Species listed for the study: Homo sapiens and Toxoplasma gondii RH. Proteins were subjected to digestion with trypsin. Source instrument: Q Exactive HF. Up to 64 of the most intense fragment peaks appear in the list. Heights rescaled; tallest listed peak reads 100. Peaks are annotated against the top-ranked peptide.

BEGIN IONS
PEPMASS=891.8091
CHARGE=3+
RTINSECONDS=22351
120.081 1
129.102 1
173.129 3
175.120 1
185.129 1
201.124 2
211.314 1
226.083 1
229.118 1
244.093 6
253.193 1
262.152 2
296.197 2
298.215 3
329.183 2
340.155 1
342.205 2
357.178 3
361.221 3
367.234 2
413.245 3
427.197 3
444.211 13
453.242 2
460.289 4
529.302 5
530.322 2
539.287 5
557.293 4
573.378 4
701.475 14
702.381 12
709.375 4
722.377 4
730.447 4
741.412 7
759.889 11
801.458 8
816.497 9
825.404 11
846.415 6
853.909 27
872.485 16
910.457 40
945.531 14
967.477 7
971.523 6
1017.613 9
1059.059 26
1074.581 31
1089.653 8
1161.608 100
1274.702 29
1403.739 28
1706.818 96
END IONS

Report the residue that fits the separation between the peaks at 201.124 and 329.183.
The match is glutamine (Q): gap 128.059, residue mass 128.059.

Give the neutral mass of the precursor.
Take the m/z, subtract 1.00728, multiply what remains by 3, and you get 2672.405 Da.

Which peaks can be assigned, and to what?
175.120 y1+ +R | 262.152 y2+ +S | 361.221 y3+ +V | 460.289 y4+ +V | 573.378 y5+ +L | 701.475 y6+ +K | 816.497 y7+ +D | 945.531 y8+ +E | 1074.581 y9+ +E | 1161.608 y10+ +S | 1274.702 y11+ +L | 1403.739 y12+ +E | 702.381 y12++ | 759.889 y13++ +D | 825.404 y14++ +M | 1706.818 y15+ +G | 853.909 y15++ | 910.457 y16++ +L | 1059.059 y19++ +IAI | 201.124 b2+ +SL | 329.183 b3+ +Q | 444.211 b4+ +D | 557.293 b5+ +I | 741.412 b7+ +IA | 539.287 b5-H2O+ | 173.129 a2+ | 529.302 a5+ | 185.129 internal-IA | 229.118 internal-DI | 244.093 internal-QD | 298.215 internal-IIA | 342.205 internal-DII | 357.178 internal-LQD

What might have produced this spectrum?
1. SLQDIIAILGMDELSEEDKLVVSR | 99%

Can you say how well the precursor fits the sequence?
From the calculated m/z, 891.8054, an error of +4.2 ppm follows.